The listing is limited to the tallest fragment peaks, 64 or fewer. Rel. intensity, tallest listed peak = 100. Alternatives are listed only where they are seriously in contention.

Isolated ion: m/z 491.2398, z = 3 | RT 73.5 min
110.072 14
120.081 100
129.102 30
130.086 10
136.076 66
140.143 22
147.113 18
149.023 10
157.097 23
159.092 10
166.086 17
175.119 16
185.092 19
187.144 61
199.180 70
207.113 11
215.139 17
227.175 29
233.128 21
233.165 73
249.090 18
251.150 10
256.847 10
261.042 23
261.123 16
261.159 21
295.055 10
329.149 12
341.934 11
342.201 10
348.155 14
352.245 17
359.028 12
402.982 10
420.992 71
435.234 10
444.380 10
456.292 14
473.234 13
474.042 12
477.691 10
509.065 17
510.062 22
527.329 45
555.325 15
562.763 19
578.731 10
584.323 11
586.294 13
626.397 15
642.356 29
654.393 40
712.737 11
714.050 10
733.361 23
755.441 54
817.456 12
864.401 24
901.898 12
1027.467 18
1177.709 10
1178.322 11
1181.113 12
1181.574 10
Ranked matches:
- LFSPYMFSHTNK (0.99)
PTMs: none
Precursor error: +0.7 ppm
Explained intensity: 31%
Cleavages seen: 7 of 11
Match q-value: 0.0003
Source protein: Replication factor C subunit 1 (A0A0F7SQI4)
Protein positions: 688-699
Neutral mass: 1470.698 Da
Order not shown by the fragments: L1-F2, S8-N11
Assignments: y1 at 147.113; y5 at 586.294; y6 at 733.361; y7 at 864.401; y8 at 1027.467; y9^2 at 562.763; b2 at 261.159; y1-H2O at 129.102; y1-NH3 at 130.086; a2 at 233.165; int(SPY) at 348.155; Imm-H at 110.072; Imm-F at 120.081; Imm-Y at 136.076

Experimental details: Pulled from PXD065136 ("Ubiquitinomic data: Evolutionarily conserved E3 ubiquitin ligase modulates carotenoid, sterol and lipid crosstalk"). Biological source: Phaffia rhodozyma. Experimental condition: strain: CBS 6938; material: cells; time: 12 h culture; extract: K-ε-GG ubiquitin remnant peptide enrichment. Digested with trypsin. Fragmentation by HCD; spectra measured on Q Exactive HF-X.